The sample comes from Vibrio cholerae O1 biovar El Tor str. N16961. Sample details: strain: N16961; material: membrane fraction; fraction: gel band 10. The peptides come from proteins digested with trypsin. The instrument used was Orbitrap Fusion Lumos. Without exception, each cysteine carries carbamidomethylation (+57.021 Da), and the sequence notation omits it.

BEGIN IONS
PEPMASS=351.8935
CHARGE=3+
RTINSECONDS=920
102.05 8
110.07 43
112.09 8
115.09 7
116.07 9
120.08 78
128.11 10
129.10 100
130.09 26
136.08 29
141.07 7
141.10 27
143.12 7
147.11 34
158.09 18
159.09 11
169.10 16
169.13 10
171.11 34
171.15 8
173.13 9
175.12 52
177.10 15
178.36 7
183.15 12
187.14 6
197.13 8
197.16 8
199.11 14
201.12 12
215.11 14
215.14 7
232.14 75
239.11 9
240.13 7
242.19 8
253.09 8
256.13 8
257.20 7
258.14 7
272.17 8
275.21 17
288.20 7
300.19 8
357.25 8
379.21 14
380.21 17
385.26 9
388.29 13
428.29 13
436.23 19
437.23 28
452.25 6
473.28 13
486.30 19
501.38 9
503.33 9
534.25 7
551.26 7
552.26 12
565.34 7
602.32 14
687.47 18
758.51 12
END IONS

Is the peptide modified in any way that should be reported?
No reportable modification.

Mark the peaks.
129.10 y1-H2O, 130.09 y1-NH3, 147.11 y1, 171.11 a2, 199.11 b2, 257.20 y2-H2O, 275.21 y2, 388.29 y3, 428.29 y8^2, 501.38 y4, 687.47 y6, 758.51 y7

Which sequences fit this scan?
TPPASVLLKK - 99%